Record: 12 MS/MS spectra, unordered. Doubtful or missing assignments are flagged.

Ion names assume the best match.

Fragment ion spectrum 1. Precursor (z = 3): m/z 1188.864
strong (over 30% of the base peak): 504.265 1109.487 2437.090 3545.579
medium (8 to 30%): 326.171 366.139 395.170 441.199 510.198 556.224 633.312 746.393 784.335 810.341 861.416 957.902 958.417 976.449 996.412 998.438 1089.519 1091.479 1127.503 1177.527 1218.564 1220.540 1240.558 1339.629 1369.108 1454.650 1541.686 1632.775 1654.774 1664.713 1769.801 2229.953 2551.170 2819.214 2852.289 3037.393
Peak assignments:
| m/z | ion |
|---|---|
| 326.171 | int PVE |
| 395.170 | b3-H2O |
| 441.199 | int PVED |
| 504.265 | y4 |
| 510.198 | b4-H2O |
| 556.224 | int PVEDD |
| 633.312 | y5 |
| 746.393 | y6 |
| 810.341 | b7-H2O |
| 861.416 | y7 |
| 976.449 | y8 |
| 996.412 | b9-H2O |
| 1089.519 | y9 |
| 1109.487 | b10-H2O |
| 1127.503 | b10 |
| 1240.558 | y10 |
| 1339.629 | y11 |
| 1369.108 | y24++ |
| 1454.650 | y12 |
| 1541.686 | y13 |
| 1654.774 | y14 |
| 1664.713 | b15-H2O |
| 1769.801 | y15 |
| 2551.170 | y22 |
| 2819.214 | b25 |
| 2852.289 | y25 |
| 3037.393 | y27 |
Hits:
1. EPWDGKDGELPVEDDIDLSDVELDDLEKDEL with a sodium ion in place of a proton (+21.982 Da) (unlocalised) | 0.90

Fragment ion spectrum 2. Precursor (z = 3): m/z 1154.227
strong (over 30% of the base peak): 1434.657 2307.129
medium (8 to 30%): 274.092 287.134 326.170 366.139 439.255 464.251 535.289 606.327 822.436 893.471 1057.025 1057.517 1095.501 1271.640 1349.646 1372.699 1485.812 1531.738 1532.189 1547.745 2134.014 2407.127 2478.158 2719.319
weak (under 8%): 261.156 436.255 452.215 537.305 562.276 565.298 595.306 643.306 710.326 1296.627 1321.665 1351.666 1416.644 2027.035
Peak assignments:
| m/z | ion |
|---|---|
| 287.134 | b3 |
| 562.276 | y5 |
| 643.306 | b7 |
| 1095.501 | y9 |
| 1416.644 | y13-H2O |
| 1434.657 | y13 |
| 1547.745 | y14 |
| 2027.035 | b20 |
| 2134.014 | y20 |
| 2407.127 | y22 |
| 2478.158 | y23 |
| 2719.319 | y25 |
Hits:
1. SAQLGDAVQLAC[Carbamidomethyl]LPPAGEILPNGAPC[Carbamidomethyl]YISGWGR and a sodium ion in place of a proton (+21.982 Da), position not fixed by the fragments | 0.40

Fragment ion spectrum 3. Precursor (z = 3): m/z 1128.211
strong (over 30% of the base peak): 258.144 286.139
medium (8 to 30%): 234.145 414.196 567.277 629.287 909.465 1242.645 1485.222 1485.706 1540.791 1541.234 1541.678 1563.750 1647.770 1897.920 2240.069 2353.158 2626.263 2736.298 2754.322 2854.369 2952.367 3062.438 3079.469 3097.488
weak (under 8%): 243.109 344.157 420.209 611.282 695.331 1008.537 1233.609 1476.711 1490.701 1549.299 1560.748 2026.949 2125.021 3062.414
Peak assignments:
| m/z | ion |
|---|---|
| 234.145 | y2 |
| 243.109 | int QN |
| 258.144 | a2 |
| 286.139 | b2 |
| 344.157 | int QNT |
| 414.196 | b3 |
| 420.209 | y4 |
| 567.277 | y5 |
| 611.282 | b5-H2O |
| 629.287 | b5 |
| 695.331 | y6 |
| 909.465 | y8 |
| 1008.537 | y9 |
| 1233.609 | y22++ |
| 1242.645 | y11 |
| 1476.711 | y26-NH3++ |
| 1485.222 | y26++ |
| 1485.706 | b12 |
| 1560.748 | y14 |
| 1647.770 | y15 |
| 1897.920 | y17 |
| 2026.949 | y18 |
| 2240.069 | y20 |
| 2353.158 | y21 |
| 2626.263 | y23 |
| 2736.298 | y24-H2O |
| 2754.322 | y24 |
| 2952.367 | y26-NH3 |
| 3079.469 | y27-H2O |
| 3097.488 | y27 |
Hits:
1. [Carbamidomethyl]-DIQNTQC[Carbamidomethyl]LLNVEHLSASC[Carbamidomethyl]PHVTLQFADSK | 0.65
2. D[Carbamidomethyl]IQNTQC[Carbamidomethyl]LLNVEHLSASC[Carbamidomethyl]PHVTLQFADSK | 0.05
The peaks do not settle the modification site.

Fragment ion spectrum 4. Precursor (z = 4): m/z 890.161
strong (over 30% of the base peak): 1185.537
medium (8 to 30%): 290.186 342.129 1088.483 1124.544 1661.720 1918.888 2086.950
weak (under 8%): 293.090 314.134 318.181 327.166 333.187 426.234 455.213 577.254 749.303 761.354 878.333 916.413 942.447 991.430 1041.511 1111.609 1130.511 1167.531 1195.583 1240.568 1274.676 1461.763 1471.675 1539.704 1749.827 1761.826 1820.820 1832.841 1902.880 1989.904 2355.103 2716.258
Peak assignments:
| m/z | ion |
|---|---|
| 314.134 | int EPS |
| 327.166 | int PSAA |
| 333.187 | y3 |
| 426.234 | int PSAAV |
| 577.254 | y5 |
| 749.303 | y7 |
| 916.413 | y17++ |
| 942.447 | b9 |
| 991.430 | y9 |
| 1041.511 | b10 |
| 1088.483 | y10 |
| 1124.544 | b11-H2O |
| 1167.531 | y11-H2O |
| 1185.537 | y11 |
| 1195.583 | b12-H2O |
| 1471.675 | b14 |
| 1661.720 | y15 |
| 1902.880 | y18 |
| 1989.904 | y19 |
| 2086.950 | y20 |
| 2355.103 | b23-H2O |
Hits:
1. LGLGIDEDEVTAEEPSAAVPDEIPPLEGDEDASR with a sodium ion in place of a proton (+21.982 Da) (unlocalised) | 0.40

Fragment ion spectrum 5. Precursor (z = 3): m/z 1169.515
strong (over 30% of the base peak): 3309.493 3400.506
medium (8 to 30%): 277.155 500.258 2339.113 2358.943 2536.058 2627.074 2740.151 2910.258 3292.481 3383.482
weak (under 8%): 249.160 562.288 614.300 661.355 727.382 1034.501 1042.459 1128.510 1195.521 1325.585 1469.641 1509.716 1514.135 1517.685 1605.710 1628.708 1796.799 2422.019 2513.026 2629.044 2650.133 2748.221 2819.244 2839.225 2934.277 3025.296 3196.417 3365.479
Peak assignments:
| m/z | ion |
|---|---|
| 249.160 | a2 |
| 277.155 | b2 |
| 500.258 | y4 |
| 562.288 | b5 |
| 614.300 | y5 |
| 661.355 | b6 |
Hits:
1. IYVDAVIN[Deamidated]HM[Oxidation]C[Carbamidomethyl]GVGAQAGQSSTC[Carbamidomethyl]GSYFNPNNR with an M+2 precursor | 0.35
2. IYVDAVINHM[Oxidation]C[Carbamidomethyl]GVGAQ[Deamidated]AGQSSTC[Carbamidomethyl]GSYFNPNNR with an M+2 precursor | 0.10
3. IYVDAVINHM[Oxidation]C[Carbamidomethyl]GVGAQAGQ[Deamidated]SSTC[Carbamidomethyl]GSYFNPNNR with an M+2 precursor | 0.10

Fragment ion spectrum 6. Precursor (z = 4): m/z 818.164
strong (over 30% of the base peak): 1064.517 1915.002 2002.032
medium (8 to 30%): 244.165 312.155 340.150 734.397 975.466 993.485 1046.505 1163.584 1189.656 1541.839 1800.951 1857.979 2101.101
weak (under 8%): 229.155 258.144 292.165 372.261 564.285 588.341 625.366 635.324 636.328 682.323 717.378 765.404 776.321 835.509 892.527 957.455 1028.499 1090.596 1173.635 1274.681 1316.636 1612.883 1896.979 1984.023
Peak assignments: no assignments
Hits: no reliable match

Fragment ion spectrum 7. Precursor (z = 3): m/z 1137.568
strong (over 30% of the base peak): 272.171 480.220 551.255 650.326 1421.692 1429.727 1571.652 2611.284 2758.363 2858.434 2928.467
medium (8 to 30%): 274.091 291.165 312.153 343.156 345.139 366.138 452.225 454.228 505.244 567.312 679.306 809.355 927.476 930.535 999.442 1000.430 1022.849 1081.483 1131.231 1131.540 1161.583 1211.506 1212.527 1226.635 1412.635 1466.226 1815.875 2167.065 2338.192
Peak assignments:
| m/z | ion |
|---|---|
| 291.165 | y3 |
| 343.156 | b3 |
| 452.225 | a4 |
| 454.228 | y4 |
| 480.220 | b4 |
| 551.255 | b5 |
| 567.312 | y5 |
| 650.326 | b6 |
| 927.476 | y17++ |
| 930.535 | y8 |
| 2338.192 | y22 |
| 2611.284 | y24 |
| 2758.363 | y25 |
| 2928.467 | y27 |
Hits:
1. DNLHAVFC[Carbamidomethyl]LAENAVGPNATRPDDIHLLYSGK with an M+3 precursor | 0.90
Share of listed intensity explained: 51%
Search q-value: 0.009
Order not fixed by the main ion series: D1-L3, C8-L9, A10-V14, G15-D23, I24-L26, S29-K31

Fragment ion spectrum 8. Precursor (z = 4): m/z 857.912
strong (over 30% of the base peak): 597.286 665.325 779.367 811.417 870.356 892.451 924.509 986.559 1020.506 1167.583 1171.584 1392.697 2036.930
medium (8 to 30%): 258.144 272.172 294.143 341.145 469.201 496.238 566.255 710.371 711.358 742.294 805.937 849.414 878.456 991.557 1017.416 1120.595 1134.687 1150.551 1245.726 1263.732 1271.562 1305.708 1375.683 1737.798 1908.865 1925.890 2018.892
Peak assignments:
| m/z | ion |
|---|---|
| 258.144 | y2-H2O |
| 341.145 | int PQD |
| 469.201 | int QPQD |
| 496.238 | y4 |
| 566.255 | b4 |
| 597.286 | y5 |
| 665.325 | b5 |
| 710.371 | y6 |
| 779.367 | b6 |
| 811.417 | y7 |
| 892.451 | b7 |
| 924.509 | y8 |
| 1020.506 | b8 |
| 1150.551 | b9-NH3 |
| 1167.583 | b9 |
| 1375.683 | y12-NH3 |
| 1392.697 | y12 |
| 1737.798 | b14 |
| 1908.865 | b16 |
| 2036.930 | b17 |
Hits:
1. [Carbamidomethyl]-LEHEVNIQFPDKDDGNQPQDQITITGYEK | 0.70

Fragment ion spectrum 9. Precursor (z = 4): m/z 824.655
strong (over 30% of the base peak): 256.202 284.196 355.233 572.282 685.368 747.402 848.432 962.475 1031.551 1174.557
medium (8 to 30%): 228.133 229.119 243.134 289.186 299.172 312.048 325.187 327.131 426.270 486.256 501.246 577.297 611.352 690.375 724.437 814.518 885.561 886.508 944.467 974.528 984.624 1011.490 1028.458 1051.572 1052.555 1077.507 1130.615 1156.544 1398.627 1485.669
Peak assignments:
| m/z | ion |
|---|---|
| 256.202 | a2 |
| 284.196 | b2 |
| 299.172 | int GQL |
| 327.131 | int PDN |
| 355.233 | b3 |
| 426.270 | b4 |
| 501.246 | y3 |
| 572.282 | y4 |
| 611.352 | b6 |
| 685.368 | y5 |
| 724.437 | b7 |
| 848.432 | y6 |
| 962.475 | y7 |
| 1077.507 | y8 |
| 1156.544 | y9-H2O |
| 1174.557 | y9 |
Hits:
1. [Carbamidomethyl]-LLAAGQLADALSQFHAAVDGDPDNYIAYYR | 0.40

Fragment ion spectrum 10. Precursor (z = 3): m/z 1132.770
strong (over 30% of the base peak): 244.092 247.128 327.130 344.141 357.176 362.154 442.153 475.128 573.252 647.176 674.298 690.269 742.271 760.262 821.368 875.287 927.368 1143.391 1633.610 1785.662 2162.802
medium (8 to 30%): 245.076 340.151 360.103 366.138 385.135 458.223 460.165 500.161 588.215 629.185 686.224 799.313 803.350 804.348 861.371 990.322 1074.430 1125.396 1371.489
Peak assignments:
| m/z | ion |
|---|---|
| 247.128 | y2 |
| 327.130 | int GPGD |
| 340.151 | b3-NH3 |
| 344.141 | y3-H2O |
| 357.176 | b3 |
| 360.103 | int DDE |
| 362.154 | y3 |
| 385.135 | int PGDD |
| 458.223 | b4 |
| 460.165 | int NETD |
| 475.128 | int DDDE |
| 500.161 | int PGDDD |
| 573.252 | b5 |
| 674.298 | b6 |
| 803.350 | b7-H2O |
| 821.368 | b7 |
| 2162.802 | b19 |
Hits:
1. INETDTFGPGDDDEIQFDDIGDDDEDIDDI with a potassium ion in place of a proton (+37.956 Da); the site is not settled | 0.40

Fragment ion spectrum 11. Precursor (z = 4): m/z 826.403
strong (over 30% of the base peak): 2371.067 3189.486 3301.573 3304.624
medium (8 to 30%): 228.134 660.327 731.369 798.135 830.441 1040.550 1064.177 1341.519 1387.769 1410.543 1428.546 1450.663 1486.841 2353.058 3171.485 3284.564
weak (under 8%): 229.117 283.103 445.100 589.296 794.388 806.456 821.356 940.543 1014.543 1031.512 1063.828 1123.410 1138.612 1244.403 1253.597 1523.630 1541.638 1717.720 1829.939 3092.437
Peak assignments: no assignments
Hits: unknown

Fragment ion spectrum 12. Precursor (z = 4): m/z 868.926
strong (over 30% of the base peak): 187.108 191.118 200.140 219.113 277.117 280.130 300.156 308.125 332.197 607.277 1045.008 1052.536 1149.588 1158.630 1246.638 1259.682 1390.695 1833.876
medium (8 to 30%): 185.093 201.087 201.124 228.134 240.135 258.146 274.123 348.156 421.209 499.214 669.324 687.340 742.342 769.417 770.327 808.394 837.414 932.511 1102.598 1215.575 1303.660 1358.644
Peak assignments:
| m/z | ion |
|---|---|
| 240.135 | int AVS-H2O |
| 258.146 | int AVS |
| 280.130 | a2 |
| 300.156 | int IEG |
| 308.125 | b2 |
| 348.156 | int FEA |
| 421.209 | b3 |
| 499.214 | int PSQAD |
| 607.277 | b5 |
| 687.340 | y13-NH3++ |
| 769.417 | y6 |
| 1052.536 | y9 |
| 1149.588 | y10 |
| 1246.638 | y11 |
| 1303.660 | y12 |
| 1390.695 | y13 |
Hits:
1. [Carbamidomethyl]-SYIEGYVPSQADVAVFEAVSGPPPADLC[Carbamidomethyl]HALR | 0.40

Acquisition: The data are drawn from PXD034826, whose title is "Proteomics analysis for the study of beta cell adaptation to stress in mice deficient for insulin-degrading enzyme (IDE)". Source organism: Mus musculus. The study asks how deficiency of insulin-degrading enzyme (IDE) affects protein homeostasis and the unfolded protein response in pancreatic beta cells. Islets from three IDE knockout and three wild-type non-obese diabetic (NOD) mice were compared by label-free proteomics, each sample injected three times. The digesting enzyme was trypsin. Tandem mass spectra were obtained on timsTOF. Multiply charged fragments may be listed at their singly charged m/z, since the data were charge-deconvoluted.